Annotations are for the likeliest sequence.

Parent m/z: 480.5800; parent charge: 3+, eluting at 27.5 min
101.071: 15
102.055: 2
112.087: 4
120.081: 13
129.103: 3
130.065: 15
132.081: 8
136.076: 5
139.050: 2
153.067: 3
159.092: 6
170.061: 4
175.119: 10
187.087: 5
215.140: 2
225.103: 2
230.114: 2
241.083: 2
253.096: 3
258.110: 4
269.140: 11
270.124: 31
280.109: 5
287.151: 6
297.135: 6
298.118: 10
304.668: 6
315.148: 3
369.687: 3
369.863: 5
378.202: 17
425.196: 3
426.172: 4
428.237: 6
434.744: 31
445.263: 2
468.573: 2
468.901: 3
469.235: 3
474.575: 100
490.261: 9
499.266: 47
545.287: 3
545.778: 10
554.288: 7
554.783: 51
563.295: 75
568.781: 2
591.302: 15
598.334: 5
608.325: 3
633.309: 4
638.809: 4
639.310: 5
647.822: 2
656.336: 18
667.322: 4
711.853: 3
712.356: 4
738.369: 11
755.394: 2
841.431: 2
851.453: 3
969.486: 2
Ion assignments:
474.575,precursor-H2O 3+
563.295,y8 2+
554.783,y8-NH3 2+
499.266,y7 2+
434.744,y6 2+
656.336,y9 2+
378.202,y5 2+
101.071,a1
591.302,y4-NH3
120.081,Imm-F
738.369,y5-NH3
298.118,b2-NH3
175.119,y1
490.261,y7-H2O 2+
554.288,y8-H2O 2+
159.092,Imm-W
297.135,b2-H2O
304.668,y4 2+
428.237,y3-NH3
287.151,a2
136.076,Imm-Y
258.110,internal QE
667.322,b5-H2O
112.087,Imm-R-NH3
633.309,b9 2+
315.148,b2
608.325,y4
851.453,y6-NH3
369.687,y5-NH3 2+
425.196,b3-H2O
755.394,y5
647.822,y9-NH3 2+
102.055,Imm-E
230.114,internal QE-CO
445.263,y3
Proposed sequence: QWQELFYNRR (confidence 0.99)
Mods: none
Formula: C66H94N20O17
Monoisotopic mass: 1438.7106 Da
Share of listed intensity explained: 77%
Backbone bonds with an ion: 8 of 9
Observed mass: 1438.718 Da

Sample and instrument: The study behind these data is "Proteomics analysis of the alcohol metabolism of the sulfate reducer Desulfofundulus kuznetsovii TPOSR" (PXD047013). The sample was taken from Desulfofundulus sp. TPOSR. Sample details: strain: TPOSR (DSM 110707); genome: GCF_011393055.1; material: cells; treatment: lactate (20 mM) as electron donor; time: mid-exponential phase. Peptides were produced with trypsin as the protease. The measurements used Orbitrap Exploris 480 as the mass spectrometer and HCD for fragmentation.